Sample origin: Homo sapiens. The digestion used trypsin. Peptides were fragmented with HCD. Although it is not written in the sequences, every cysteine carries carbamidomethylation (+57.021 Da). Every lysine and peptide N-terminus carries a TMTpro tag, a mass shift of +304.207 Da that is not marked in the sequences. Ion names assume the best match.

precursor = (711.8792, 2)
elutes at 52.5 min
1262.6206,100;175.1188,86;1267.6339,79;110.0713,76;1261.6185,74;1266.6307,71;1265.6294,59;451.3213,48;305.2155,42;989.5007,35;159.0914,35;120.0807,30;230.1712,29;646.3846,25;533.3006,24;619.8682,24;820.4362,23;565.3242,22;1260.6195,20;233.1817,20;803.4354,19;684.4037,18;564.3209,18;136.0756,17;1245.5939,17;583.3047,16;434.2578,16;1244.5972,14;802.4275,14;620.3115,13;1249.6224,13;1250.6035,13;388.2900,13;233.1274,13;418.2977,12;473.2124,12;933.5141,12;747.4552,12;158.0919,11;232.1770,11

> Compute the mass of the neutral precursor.
(m/z − 1.00728) × 2 = 1421.744 Da.

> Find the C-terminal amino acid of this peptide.
R (arginine).

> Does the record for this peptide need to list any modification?
None.

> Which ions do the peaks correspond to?
y1 175.1188 | y6 803.4354 | y8 989.5007 | b1 434.2578 | b3 620.3115 | b5 820.4362 | b6 933.5141 | y1-NH3 158.0919 | y3-NH3 473.2124 | b5-H2O 802.4275 | imm. W 159.0914 | intact tag 305.2155

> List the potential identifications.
{"EGELSLWER": "99%"}

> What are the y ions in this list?
y1, y6 and y8.

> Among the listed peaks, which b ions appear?
b1, b3, b5 and b6.